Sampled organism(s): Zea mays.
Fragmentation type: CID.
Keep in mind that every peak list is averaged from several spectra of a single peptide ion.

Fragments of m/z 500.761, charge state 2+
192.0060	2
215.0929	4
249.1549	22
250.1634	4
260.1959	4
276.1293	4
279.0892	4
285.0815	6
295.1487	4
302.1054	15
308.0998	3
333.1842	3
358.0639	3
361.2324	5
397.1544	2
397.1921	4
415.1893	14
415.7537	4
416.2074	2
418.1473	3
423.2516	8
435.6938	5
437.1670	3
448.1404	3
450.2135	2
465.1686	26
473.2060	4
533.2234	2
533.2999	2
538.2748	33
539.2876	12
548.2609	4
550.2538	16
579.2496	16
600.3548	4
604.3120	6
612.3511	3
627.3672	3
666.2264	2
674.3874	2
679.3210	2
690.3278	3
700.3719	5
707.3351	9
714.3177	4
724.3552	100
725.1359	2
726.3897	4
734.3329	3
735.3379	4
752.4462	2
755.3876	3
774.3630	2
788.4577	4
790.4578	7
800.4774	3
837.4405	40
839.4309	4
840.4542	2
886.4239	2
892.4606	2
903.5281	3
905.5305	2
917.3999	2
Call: YLWDYIK
Estimated confidence: 99%
Intensity explained: 60% | Bond coverage: 5 of 6 | Residues the ladder does not order: I6-K7
Labelled peaks: y5 = 724.3552, y6 = 837.4405, y4 = 538.2748, internal-WDY = 465.1686, a2 = 249.1549, internal-WD = 302.1054, internal-LWD = 415.1893, y4 13C = 539.2876, y5-NH3 = 707.3351, y3 = 423.2516, y2 = 260.1959, internal-DY = 279.0892